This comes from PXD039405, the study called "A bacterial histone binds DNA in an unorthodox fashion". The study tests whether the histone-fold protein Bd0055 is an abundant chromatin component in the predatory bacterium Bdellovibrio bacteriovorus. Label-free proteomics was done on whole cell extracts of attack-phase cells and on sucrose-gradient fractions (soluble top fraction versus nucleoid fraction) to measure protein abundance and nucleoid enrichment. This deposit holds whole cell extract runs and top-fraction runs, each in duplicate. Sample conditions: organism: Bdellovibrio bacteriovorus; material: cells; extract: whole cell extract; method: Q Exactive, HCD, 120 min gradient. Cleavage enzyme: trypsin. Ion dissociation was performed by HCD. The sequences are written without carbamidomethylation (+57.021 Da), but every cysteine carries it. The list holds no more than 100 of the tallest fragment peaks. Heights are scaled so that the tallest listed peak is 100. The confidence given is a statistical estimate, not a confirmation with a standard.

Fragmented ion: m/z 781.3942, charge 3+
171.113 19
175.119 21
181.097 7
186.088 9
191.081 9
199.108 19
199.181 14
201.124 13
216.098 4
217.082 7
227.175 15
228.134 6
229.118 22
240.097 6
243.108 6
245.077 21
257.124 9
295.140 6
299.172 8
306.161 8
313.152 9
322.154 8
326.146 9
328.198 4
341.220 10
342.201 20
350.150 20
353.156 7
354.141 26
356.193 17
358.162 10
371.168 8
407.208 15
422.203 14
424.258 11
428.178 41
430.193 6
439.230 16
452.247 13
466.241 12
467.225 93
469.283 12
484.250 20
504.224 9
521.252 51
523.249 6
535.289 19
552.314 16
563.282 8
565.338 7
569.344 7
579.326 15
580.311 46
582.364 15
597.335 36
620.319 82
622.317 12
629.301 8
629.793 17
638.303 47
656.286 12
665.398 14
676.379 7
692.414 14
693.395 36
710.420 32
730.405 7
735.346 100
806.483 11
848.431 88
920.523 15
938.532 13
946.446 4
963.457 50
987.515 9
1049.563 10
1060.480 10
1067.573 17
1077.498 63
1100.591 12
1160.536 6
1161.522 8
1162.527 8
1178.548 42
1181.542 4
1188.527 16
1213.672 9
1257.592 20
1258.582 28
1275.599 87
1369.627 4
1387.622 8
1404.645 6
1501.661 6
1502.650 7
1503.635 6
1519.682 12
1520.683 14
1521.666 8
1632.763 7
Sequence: QGANLLLLDEPTNDLDVNTMR
Probability: 0.99
PTMs: none | Theoretical neutral mass: 2341.1584 Da | Explained intensity: 84% | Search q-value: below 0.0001 | Protein match: Energy-dependent translational throttle protein EttA (ettA, A0A1Z3NA05) | Residues whose order the peaks leave open: Q1-G2
Interpreted peaks:
* 171.113 = int PT-28
* 175.119 = y1
* 181.097 = int PT-18
* 186.088 = b2
* 199.108 = int PT
* 199.181 = int LL-28
* 201.124 = int LD-28
* 216.098 = int TN
* 217.082 = int DE-28
* 227.175 = int LL
* 228.134 = int NL
* 229.118 = int LD
* 240.097 = b3-17
* 243.108 = int GAN
* 245.077 = int DE
* 257.124 = b3
* 295.140 = int PTN-18
* 299.172 = int ANL
* 306.161 = y2
* 313.152 = int PTN
* 341.220 = int NLL
* 342.201 = int LLD
* 353.156 = b4-18
* 354.141 = b4-17
* 356.193 = int GANL
* 358.162 = int LDE
* 371.168 = b4
* 407.208 = y3
* 428.178 = int PTND
* 430.193 = int DVNT
* 466.241 = b5-18
* 467.225 = b5-17
* 484.250 = b5
* 504.224 = y4-17
* 521.252 = y4
* 569.344 = a6
* 579.326 = b6-18
* 580.311 = b6-17
* 597.335 = b6
* 620.319 = y5
* 629.301 = y11-18(2+)
* 629.793 = y11-17(2+)
* 638.303 = y11(2+)
* 656.286 = int PTNDLD
* 692.414 = b7-18
* 693.395 = b7-17
* 710.420 = b7
* 735.346 = y6
* 806.483 = b8-17
* 848.431 = y7
* 920.523 = b9-18
* 938.532 = b9
* 963.457 = y8
* 1049.563 = b10-18
* 1060.480 = y9-17
* 1067.573 = b10
* 1077.498 = y9
* 1160.536 = y10-18
* 1161.522 = y10-17
* 1162.527 = y10-17 iso1
* 1178.548 = y10
* 1257.592 = y11-18
* 1258.582 = y11-17
* 1275.599 = y11
* 1387.622 = y12-17
* 1404.645 = y12
* 1501.661 = y13-18
* 1502.650 = y13-17
* 1519.682 = y13
* 1520.683 = y13 iso1
* 1632.763 = y14